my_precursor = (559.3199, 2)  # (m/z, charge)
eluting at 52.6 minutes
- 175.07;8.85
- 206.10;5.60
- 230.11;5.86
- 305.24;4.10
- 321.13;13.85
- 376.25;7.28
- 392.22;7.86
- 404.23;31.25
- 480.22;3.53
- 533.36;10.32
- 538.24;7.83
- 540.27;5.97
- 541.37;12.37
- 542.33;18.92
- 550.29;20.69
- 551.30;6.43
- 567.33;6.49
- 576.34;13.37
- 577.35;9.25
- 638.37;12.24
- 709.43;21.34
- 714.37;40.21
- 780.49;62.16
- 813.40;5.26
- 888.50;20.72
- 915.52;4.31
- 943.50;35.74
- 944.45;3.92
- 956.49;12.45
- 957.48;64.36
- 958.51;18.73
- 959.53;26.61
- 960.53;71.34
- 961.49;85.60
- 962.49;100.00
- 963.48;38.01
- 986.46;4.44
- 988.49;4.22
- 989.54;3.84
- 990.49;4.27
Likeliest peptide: [TMTpro]-VYAAAYR
Probability: 99%
Other candidates: none close
Share of listed intensity explained: 33%
Backbone bonds with an ion: 6 of 6
Taxon: Streptomyces formicae
Precursor neutral mass: 1116.625 Da
Order taken from the database: none
Peak assignments:
- 175.07;8.85 (y1)
- 206.10;5.60 (?)
- 230.11;5.86 (?)
- 305.24;4.10 (?)
- 321.13;13.85 (y2-NH3)
- 376.25;7.28 (a1)
- 392.22;7.86 (y3-NH3)
- 404.23;31.25 (b1)
- 480.22;3.53 (y4)
- 533.36;10.32 (?)
- 538.24;7.83 (?)
- 540.27;5.97 (?)
- 541.37;12.37 (?)
- 542.33;18.92 (?)
- 550.29;20.69 (prec-H2O²⁺)
- 551.30;6.43 (?)
- 567.33;6.49 (b2)
- 576.34;13.37 (?)
- 577.35;9.25 (?)
- 638.37;12.24 (b3)
- 709.43;21.34 (b4)
- 714.37;40.21 (y6)
- 780.49;62.16 (b5)
- 813.40;5.26 (?)
- 888.50;20.72 (?)
- 915.52;4.31 (a6)
- 943.50;35.74 (b6)
- 944.45;3.92 (b6+i)
- 956.49;12.45 (?)
- 957.48;64.36 (?)
- 958.51;18.73 (?)
- 959.53;26.61 (?)
- 960.53;71.34 (?)
- 961.49;85.60 (?)
- 962.49;100.00 (?)
- 963.48;38.01 (?)
- 986.46;4.44 (?)
- 988.49;4.22 (?)
- 989.54;3.84 (?)
- 990.49;4.27 (?)

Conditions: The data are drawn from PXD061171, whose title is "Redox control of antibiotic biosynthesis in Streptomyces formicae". Sampled organism(s): Streptomyces formicae. Sample details: material: whole-cell biomass; medium: SFM agar; time: 5 days growth. Digested with trypsin. Spectra from Orbitrap Eclipse, fragmentation method CID. Fragment m/z values are accurate only to about 0.5.